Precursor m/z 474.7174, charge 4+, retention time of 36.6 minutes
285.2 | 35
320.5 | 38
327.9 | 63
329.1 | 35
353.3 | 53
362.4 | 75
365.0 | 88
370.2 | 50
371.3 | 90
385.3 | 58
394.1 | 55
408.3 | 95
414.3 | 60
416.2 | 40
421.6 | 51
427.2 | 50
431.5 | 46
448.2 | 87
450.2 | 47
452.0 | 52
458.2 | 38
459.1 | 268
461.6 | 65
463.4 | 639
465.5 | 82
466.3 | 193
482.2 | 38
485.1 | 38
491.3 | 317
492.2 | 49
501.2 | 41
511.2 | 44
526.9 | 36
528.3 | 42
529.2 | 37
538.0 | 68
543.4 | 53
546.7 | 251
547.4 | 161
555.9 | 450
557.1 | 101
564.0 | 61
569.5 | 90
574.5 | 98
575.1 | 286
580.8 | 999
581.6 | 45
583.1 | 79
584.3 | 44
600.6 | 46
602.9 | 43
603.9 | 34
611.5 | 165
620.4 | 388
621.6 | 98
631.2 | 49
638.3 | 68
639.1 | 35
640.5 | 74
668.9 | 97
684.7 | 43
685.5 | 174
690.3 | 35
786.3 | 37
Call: [Carbamidomethyl]-VKDQEEEGPHFC[Carbamidomethyl]AHR [more likely than not, 65%]; alternatively VK[Carbamidomethyl]DQEEEGPHFC[Carbamidomethyl]AHR [less likely, 15%]
The doubt is over which residue is modified.
Protein: Galectin-3-binding protein (CANT1, A0A8C0RWJ2); Residues: 538-552; Protein's organism: Canis lupus
Fragment annotation (top candidate):
| m/z | ion |
|---|---|
| 285.2 | b2 |
| 491.3 | y8(2+) |
| 528.3 | b4 |
| 555.9 | y9(2+) |
| 580.8 | y14(3+) |
| 611.5 | y10-H2O(2+) |
| 620.4 | y10(2+) |
| 690.3 | y5 |
| 786.3 | b6 |

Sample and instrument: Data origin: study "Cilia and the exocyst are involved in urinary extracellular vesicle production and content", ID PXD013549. Species: Canis lupus familiaris. Recorded for this sample: strain: MDCK; material: extracellular vesicles from conditioned medium; medium: MEM with 5% exosome-depleted FBS; extract: ultracentrifugation pellet, tryptic digest. enzyme=trypsin. Instrument: LTQ Orbitrap Elite. Fragment m/z values are accurate only to about 0.5.